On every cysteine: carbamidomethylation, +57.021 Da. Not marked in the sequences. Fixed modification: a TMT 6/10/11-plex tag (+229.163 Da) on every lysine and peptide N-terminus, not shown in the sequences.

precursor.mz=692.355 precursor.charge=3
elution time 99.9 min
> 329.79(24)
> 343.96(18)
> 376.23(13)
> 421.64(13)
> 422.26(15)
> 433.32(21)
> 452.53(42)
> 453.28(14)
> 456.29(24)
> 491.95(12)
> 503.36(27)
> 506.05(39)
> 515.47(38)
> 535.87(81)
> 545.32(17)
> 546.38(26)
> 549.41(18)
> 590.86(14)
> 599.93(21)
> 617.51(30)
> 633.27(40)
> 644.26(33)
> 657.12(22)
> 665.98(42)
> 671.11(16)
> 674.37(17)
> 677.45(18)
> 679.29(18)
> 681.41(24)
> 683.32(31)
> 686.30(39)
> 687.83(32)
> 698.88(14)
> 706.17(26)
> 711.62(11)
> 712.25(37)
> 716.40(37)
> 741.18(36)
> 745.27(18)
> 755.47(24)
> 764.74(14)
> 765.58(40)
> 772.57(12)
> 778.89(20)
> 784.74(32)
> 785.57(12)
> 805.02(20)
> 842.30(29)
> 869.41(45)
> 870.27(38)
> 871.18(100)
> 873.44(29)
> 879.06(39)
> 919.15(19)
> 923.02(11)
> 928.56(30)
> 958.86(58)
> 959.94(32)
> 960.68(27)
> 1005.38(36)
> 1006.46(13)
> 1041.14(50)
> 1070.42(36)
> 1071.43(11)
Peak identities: 644.26: y5 | 745.27: y6 | 1070.42: y9 | 535.87: y9²⁺ | 617.51: y10²⁺ | 842.30: b6 | 1005.38: b7 | 665.98: b10²⁺ | 716.40: b11²⁺ | 764.74: b12²⁺ | 686.30: prec-H2O³⁺ | 1006.46: b7 isotope | 1071.43: y9 isotope
Suggested sequence: AALEEVYPDLTPEENR
Confidence: 90%
PTMs: only the fixed ones | Elemental formula: C88[13C]4H144N21[15N]O32 | Explained intensity: 23% | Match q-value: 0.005 | Measured neutral mass: 2074.043 Da

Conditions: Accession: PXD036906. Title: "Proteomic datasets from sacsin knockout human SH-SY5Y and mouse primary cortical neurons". Species: Mus musculus. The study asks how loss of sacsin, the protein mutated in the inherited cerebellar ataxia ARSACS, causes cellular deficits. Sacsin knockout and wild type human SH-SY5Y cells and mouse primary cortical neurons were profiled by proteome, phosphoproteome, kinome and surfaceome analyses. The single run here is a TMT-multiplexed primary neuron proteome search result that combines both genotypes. Proteolysis was carried out with trypsin. Fragmentation mode: CID. Fragment m/z values are accurate only to about 0.5.